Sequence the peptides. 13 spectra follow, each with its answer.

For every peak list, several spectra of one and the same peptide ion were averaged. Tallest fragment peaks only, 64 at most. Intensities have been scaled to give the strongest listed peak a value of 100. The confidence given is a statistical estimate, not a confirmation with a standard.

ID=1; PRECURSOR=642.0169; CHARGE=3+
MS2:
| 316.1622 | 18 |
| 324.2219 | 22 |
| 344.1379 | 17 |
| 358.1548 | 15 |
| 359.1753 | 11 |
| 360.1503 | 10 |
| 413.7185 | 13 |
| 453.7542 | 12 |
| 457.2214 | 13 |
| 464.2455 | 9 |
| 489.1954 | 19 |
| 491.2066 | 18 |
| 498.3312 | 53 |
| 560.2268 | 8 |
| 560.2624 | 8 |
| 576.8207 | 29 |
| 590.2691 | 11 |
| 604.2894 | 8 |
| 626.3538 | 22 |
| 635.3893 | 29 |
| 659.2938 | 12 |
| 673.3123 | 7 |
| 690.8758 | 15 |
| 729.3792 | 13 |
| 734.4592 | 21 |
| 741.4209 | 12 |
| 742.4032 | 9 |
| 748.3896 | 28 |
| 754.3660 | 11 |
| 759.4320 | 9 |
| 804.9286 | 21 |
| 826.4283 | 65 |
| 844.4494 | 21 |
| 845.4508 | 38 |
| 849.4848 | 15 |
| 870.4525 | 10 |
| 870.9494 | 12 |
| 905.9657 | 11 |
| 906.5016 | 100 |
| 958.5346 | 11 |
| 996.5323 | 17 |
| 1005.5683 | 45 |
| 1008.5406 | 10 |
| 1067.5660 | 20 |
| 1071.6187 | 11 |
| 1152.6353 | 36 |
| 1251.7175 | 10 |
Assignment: IAMLDEVFVGDVHPLIR (prob. 99%)
Peaks accounted for: {"b3": 316.1622, "internal PLI": 324.2219, "internal DEV": 344.1379, "internal LDE": 358.1548, "internal MLD": 360.1503, "y8^2": 453.7542, "internal LDEV": 457.2214, "internal MLDE": 489.1954, "internal DEVF": 491.2066, "y4": 498.3312, "y10^2": 576.8207, "y11^2": 626.3538, "y5": 635.3893, "b6": 673.3123, "y12^2": 690.8758, "y6": 734.4592, "y13^2": 748.3896, "b7-18": 754.3660, "y14^2": 804.9286, "y7": 849.4848, "y15^2": 870.4525, "y15^2 M+1": 870.9494, "y16^2": 905.9657, "y8": 906.5016, "y9": 1005.5683, "y10": 1152.6353}

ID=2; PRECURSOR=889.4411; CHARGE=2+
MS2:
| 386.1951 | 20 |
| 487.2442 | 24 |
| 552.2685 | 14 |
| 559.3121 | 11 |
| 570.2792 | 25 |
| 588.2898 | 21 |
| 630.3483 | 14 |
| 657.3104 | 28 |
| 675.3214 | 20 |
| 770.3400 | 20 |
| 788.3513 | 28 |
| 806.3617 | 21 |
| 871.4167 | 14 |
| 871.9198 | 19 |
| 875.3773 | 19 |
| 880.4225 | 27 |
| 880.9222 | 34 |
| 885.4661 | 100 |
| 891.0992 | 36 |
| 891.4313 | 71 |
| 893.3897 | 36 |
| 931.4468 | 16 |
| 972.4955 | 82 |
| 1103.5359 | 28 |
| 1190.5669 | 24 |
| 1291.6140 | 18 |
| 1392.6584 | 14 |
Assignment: GVSAATTSMSPSAAAEALR (prob. 90%)
Peaks accounted for: {"b5": 386.1951, "b6": 487.2442, "y11^2": 552.2685, "y5": 559.3121, "b7-18": 570.2792, "b7": 588.2898, "y6": 630.3483, "b8-18": 657.3104, "b8": 675.3214, "b9-18": 788.3513, "b9": 806.3617, "b10-18": 875.3773, "precursor-18^2": 880.4225, "precursor-17^2": 880.9222, "y9": 885.4661, "b10": 893.3897, "y10": 972.4955, "y11": 1103.5359, "y12": 1190.5669, "y13": 1291.6140, "y14": 1392.6584}

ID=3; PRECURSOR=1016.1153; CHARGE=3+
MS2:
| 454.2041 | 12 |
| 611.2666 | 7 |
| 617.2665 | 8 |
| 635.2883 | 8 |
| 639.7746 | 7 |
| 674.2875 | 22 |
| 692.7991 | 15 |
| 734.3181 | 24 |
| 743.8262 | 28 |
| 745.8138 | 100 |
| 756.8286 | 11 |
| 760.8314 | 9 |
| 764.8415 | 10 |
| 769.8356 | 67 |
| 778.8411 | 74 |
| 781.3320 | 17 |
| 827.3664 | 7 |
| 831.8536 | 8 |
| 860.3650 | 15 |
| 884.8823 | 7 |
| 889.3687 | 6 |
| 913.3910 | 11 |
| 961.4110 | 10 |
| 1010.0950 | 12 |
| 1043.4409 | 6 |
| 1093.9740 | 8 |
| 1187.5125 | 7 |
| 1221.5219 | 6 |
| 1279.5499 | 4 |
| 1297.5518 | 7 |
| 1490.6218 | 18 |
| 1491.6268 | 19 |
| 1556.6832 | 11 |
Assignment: LAQTSHETTGGWDTAPDGPYTWGYC[+57.0215]FK (prob. 90%)
Peaks accounted for: {"y3": 454.2041, "y9^2": 611.2666, "y4": 617.2665, "b12^2": 635.2883, "y10^2": 639.7746, "y5": 674.2875, "b13^2": 692.7991, "b14-18^2": 734.3181, "y12^2": 745.8138, "b15-18^2": 769.8356, "b15^2": 778.8411, "y13^2": 781.3320, "b16^2": 827.3664, "y14^2": 831.8536, "y6": 860.3650, "b17^2": 884.8823, "y15^2": 889.3687, "b18^2": 913.3910, "y7": 961.4110, "precursor-18^3": 1010.0950, "b20^2": 1043.4409, "b21^2": 1093.9740, "y9": 1221.5219, "y12": 1490.6218, "y12 M+1": 1491.6268, "b15": 1556.6832}

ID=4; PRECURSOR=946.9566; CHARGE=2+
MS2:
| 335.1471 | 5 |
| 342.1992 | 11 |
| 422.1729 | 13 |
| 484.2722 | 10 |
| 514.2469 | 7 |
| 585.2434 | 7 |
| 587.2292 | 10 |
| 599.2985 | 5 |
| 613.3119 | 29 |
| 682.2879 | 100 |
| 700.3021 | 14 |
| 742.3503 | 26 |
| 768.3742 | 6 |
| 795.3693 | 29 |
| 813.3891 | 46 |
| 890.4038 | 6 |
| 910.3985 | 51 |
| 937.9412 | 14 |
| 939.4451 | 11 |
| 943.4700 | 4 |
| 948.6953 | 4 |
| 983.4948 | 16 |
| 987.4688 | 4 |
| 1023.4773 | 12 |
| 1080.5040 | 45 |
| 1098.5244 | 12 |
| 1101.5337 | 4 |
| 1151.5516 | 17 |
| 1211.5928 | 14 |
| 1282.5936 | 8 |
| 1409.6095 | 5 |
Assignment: ILDAAEEAGIDLPYSC[+57.0215]R (prob. 99%)
Peaks accounted for: {"y2": 335.1471, "b3": 342.1992, "y3": 422.1729, "b5": 484.2722, "y4": 585.2434, "b6": 613.3119, "y5": 682.2879, "b7": 742.3503, "y6": 795.3693, "b8": 813.3891, "y16^2": 890.4038, "y7": 910.3985, "precursor-18^2": 937.9412, "b10": 983.4948, "y8": 1023.4773, "y9": 1080.5040, "b11": 1098.5244, "y10": 1151.5516, "b12": 1211.5928, "y12": 1409.6095}

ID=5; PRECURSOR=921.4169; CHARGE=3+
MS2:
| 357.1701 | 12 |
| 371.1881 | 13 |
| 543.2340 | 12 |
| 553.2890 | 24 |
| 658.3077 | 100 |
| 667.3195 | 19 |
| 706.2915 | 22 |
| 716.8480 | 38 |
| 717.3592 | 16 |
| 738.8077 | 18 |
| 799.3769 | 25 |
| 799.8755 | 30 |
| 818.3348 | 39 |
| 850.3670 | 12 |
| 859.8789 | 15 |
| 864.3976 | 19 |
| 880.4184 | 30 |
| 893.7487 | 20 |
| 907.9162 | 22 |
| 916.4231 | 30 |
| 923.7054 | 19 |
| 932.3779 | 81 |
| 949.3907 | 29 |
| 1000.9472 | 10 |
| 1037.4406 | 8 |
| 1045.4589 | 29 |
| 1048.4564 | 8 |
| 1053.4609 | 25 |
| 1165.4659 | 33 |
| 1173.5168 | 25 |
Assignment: LEQN[+0.9840]GYGWSEPVDLQINC[+57.0215]PGDVDR (prob. 90%)
Peaks accounted for: {"internal DLQ": 357.1701, "b3": 371.1881, "b5": 543.2340, "internal PVDLQ": 553.2890, "y6": 658.3077, "b6": 706.2915, "y14^2": 799.3769, "y14^2 M+1": 799.8755, "y7": 818.3348, "y8": 932.3779, "b8": 949.3907, "y9": 1045.4589, "b10": 1165.4659, "y10": 1173.5168}

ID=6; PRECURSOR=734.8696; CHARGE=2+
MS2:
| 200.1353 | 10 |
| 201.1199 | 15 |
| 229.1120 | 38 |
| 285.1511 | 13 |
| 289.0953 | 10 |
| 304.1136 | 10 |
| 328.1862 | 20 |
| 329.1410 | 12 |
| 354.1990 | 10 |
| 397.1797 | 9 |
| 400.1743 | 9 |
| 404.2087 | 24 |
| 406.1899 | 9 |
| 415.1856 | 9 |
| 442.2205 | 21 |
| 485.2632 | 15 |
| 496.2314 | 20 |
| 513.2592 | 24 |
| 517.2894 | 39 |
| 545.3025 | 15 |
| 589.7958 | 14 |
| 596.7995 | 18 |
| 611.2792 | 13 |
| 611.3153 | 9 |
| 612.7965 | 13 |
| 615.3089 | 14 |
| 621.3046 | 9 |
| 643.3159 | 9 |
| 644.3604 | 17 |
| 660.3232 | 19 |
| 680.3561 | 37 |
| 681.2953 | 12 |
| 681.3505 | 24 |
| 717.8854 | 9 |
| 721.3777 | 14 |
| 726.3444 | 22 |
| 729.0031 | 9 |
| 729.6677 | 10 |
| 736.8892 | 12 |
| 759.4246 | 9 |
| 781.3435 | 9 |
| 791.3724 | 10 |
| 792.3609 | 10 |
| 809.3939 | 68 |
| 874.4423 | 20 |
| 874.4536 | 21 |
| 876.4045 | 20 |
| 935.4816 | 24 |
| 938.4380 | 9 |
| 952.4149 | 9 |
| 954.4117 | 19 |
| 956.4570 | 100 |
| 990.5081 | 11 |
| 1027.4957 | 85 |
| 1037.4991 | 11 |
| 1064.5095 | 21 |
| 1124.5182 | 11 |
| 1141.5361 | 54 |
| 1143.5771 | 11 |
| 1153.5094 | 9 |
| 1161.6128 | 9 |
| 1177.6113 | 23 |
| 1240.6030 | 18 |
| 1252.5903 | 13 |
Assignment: LDVNAFEYLQEK (prob. 99%)
Peaks accounted for: {"a2": 201.1199, "b2": 229.1120, "internal VNA": 285.1511, "b3": 328.1862, "internal DVN": 329.1410, "internal DVNA": 400.1743, "y3": 404.2087, "internal EYL": 406.1899, "b4": 442.2205, "a5": 485.2632, "b5-17": 496.2314, "b5": 513.2592, "y4": 517.2894, "b6": 660.3232, "y5": 680.3561, "y5 M+1": 681.3505, "precursor-17^2": 726.3444, "y6-18": 791.3724, "y6-17": 792.3609, "y6": 809.3939, "y7-18": 938.4380, "b8": 952.4149, "y7": 956.4570, "y8": 1027.4957, "y9-17": 1124.5182, "y9": 1141.5361, "y10": 1240.6030}

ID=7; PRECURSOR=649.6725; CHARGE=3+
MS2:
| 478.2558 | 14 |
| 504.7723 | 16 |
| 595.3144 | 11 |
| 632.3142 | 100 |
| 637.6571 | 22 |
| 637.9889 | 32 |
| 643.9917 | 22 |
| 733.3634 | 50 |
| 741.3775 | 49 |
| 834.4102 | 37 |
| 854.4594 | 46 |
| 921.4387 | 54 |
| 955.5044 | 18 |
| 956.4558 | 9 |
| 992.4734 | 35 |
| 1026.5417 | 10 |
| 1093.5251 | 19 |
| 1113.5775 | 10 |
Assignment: KVSGPGSQLTASTTPAETSK (prob. 90%)
Peaks accounted for: {"b10^2": 478.2558, "b11-18^2": 504.7723, "b7-18": 595.3144, "y6": 632.3142, "precursor-17^3": 643.9917, "y7": 733.3634, "b8": 741.3775, "y8": 834.4102, "b9": 854.4594, "y9": 921.4387, "b10": 955.5044, "y10": 992.4734, "b11": 1026.5417, "y11": 1093.5251, "b12": 1113.5775}

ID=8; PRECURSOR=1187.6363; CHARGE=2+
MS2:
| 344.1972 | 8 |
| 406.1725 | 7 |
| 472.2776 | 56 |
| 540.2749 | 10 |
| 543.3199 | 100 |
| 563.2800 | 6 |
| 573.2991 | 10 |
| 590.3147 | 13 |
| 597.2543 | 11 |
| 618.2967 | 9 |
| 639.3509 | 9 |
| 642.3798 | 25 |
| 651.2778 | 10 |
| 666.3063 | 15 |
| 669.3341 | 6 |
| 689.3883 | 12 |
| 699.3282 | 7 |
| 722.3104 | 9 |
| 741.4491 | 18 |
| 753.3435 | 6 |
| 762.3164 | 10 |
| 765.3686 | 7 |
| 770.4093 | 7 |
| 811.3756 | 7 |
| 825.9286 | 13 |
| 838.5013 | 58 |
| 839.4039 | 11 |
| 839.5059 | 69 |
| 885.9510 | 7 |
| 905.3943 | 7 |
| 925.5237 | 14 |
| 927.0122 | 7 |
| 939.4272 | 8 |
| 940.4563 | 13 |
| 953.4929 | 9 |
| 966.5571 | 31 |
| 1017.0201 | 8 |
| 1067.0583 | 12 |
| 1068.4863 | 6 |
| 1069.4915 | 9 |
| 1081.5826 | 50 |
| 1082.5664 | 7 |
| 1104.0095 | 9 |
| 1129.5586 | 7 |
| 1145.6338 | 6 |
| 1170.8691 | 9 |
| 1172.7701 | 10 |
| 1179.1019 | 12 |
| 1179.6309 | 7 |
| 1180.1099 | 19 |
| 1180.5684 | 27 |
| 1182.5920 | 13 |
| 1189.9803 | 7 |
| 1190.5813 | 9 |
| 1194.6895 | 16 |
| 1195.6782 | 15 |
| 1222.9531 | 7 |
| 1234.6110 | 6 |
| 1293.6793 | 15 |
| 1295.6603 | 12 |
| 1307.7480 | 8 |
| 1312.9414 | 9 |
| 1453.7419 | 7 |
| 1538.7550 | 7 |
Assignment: LEVEFFSSQLIDQPVVAPLSR (prob. 99%)
Peaks accounted for: {"y4": 472.2776, "y5": 543.3199, "a5": 590.3147, "b5": 618.2967, "y6": 642.3798, "y7": 741.4491, "b6": 765.3686, "y8": 838.5013, "b8": 939.4272, "y9": 966.5571, "y18^2": 1017.0201, "y10": 1081.5826, "precursor-17^2": 1179.1019, "b10": 1180.5684, "y12": 1307.7480}

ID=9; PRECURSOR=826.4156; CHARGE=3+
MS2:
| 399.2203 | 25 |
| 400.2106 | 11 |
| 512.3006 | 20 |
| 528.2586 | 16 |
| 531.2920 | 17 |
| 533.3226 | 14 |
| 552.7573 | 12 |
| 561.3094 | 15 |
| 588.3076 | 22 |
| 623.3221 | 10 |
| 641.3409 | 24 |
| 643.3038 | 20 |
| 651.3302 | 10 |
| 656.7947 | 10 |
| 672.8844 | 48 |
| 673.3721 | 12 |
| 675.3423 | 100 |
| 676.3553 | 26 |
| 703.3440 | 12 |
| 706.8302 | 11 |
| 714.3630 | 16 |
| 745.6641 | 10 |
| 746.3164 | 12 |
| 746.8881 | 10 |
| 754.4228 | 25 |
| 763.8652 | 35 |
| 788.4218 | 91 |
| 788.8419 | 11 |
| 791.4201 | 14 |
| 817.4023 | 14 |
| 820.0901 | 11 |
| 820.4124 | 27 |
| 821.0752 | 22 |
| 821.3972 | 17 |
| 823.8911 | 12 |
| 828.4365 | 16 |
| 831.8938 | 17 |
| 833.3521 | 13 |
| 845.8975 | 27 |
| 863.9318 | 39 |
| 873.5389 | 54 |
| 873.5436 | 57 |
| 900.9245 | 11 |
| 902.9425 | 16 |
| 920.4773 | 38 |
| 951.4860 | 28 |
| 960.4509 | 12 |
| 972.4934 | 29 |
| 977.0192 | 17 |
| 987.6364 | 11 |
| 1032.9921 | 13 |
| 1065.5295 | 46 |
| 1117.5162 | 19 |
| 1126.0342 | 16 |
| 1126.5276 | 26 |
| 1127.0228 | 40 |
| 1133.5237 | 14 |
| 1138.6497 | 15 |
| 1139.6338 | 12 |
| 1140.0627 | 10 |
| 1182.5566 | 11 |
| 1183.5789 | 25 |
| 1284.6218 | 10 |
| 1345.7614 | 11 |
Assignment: ILWFFHPDEVQNYLSGPVMGK (prob. 99%)
Peaks accounted for: {"y5": 531.2920, "y6": 588.3076, "y7": 675.3423, "y7 M+1": 676.3553, "b11^2": 706.8302, "b12^2": 763.8652, "y8": 788.4218, "y15^2": 817.4023, "precursor-18^3": 820.4124, "y9": 951.4860, "y18^2": 1032.9921, "y10": 1065.5295, "y19-17^2": 1117.5162, "y19^2": 1126.0342, "y19^2 M+1": 1126.5276, "y19^2 M+2": 1127.0228, "y20^2": 1182.5566, "b10": 1284.6218}

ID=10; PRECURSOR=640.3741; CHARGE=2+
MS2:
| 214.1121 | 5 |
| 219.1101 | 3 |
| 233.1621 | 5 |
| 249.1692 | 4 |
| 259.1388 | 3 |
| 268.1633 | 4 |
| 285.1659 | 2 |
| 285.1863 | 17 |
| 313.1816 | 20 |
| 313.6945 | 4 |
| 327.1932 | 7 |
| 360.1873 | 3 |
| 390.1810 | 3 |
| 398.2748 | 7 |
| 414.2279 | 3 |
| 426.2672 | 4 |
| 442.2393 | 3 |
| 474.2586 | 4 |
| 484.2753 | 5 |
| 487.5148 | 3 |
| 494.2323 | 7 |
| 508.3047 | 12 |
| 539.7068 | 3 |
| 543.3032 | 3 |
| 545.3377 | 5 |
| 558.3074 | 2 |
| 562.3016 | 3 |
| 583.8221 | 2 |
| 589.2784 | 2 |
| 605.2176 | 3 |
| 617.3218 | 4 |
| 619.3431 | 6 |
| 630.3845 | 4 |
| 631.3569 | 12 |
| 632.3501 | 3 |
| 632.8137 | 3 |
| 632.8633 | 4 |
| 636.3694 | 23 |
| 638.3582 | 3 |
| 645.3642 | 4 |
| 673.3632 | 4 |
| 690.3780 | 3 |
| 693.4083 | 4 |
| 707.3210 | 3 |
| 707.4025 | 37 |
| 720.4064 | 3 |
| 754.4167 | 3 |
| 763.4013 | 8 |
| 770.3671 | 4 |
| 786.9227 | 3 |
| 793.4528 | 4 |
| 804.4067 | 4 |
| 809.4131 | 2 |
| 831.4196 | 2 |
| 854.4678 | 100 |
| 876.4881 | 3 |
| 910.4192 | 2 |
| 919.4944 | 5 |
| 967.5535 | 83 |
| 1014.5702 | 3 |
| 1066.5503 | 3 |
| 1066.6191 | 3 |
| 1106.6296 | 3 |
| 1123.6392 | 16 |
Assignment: GVGVIFAQFLTK (prob. 99%)
Peaks accounted for: {"internal FA": 219.1101, "a4": 285.1863, "b4": 313.1816, "a5": 398.2748, "b5": 426.2672, "y8^2": 484.2753, "internal FAQF": 494.2323, "y4": 508.3047, "y5-17": 619.3431, "precursor-18^2": 631.3569, "y5": 636.3694, "y6-17": 690.3780, "y6": 707.4025, "b8-18": 754.4167, "y7": 854.4678, "b9": 919.4944, "y8": 967.5535, "b10-18": 1014.5702, "y9": 1066.6191, "y10": 1123.6392}

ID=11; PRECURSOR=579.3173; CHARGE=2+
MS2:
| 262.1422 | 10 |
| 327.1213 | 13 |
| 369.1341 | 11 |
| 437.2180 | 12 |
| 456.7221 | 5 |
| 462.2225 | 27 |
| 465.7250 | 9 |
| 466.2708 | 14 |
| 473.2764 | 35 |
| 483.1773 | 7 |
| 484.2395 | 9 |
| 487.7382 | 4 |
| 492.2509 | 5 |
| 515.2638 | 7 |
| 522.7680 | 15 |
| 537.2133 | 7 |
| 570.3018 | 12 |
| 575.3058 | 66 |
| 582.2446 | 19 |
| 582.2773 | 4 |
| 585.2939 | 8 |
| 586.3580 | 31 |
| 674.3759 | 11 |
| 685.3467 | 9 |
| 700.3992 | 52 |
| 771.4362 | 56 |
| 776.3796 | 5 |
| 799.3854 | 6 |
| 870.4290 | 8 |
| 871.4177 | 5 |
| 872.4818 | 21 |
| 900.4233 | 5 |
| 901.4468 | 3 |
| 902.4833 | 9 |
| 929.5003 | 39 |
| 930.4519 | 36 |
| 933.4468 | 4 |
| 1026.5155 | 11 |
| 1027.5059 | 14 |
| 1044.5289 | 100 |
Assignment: IN[+0.9840]GTANINAIR (prob. 99%)
Peaks accounted for: {"y4": 473.2764, "y10^2": 522.7680, "precursor-18^2": 570.3018, "y5": 586.3580, "b7": 685.3467, "y6": 700.3992, "y7": 771.4362, "b8": 799.3854, "y8": 872.4818, "y9": 929.5003, "y10-18": 1026.5155, "y10-17": 1027.5059, "y10": 1044.5289}

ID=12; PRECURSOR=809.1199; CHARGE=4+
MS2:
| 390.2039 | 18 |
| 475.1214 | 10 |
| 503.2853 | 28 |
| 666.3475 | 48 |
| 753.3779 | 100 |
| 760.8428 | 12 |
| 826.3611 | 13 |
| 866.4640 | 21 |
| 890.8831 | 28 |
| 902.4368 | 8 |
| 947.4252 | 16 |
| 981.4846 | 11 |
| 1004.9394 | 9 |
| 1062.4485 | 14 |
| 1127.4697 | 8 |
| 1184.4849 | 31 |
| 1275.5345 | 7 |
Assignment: KDFDTAIQHYTEAMELDDEDISYITNR (prob. 90%)
Peaks accounted for: {"y3": 390.2039, "internal DDED": 475.1214, "y4": 503.2853, "y5": 666.3475, "y6": 753.3779, "b13^2": 760.8428, "b14^2": 826.3611, "y7": 866.4640, "b15^2": 890.8831, "b16^2": 947.4252, "y8": 981.4846, "b17^2": 1004.9394, "b18^2": 1062.4485, "b20^2": 1184.4849, "b22-18^2": 1275.5345}

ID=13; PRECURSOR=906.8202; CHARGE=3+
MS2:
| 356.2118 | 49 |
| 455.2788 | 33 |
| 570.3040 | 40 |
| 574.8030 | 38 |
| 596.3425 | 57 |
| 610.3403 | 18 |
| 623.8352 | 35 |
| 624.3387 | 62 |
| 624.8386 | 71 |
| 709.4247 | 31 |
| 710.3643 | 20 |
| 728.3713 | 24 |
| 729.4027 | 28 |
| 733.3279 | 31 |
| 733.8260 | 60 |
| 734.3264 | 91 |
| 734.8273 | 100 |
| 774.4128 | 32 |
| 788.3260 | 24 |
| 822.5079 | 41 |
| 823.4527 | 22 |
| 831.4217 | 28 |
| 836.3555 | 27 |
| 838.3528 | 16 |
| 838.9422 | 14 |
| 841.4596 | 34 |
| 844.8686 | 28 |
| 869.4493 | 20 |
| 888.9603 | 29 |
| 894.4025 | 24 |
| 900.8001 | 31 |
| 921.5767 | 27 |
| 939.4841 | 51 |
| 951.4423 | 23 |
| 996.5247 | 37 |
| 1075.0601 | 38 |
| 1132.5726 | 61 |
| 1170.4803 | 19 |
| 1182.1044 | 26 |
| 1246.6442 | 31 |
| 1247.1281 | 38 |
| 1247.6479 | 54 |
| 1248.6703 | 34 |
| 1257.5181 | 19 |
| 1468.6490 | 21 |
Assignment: ILEVDGTLTTQPVLEHVGISTWPGR (prob. 90%)
Peaks accounted for: {"b3": 356.2118, "b4": 455.2788, "b5": 570.3040, "b7-18": 710.3643, "b7": 728.3713, "y14^2": 774.4128, "b8-18": 823.4527, "y23^3": 831.4217, "b8": 841.4596, "y16^2": 888.9603, "precursor-18^3": 900.8001, "y17^2": 939.4841, "y20^2": 1075.0601, "y21^2": 1132.5726, "y22^2": 1182.1044}

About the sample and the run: The sample material stems from Zea mays. Fragmentation technique: CID.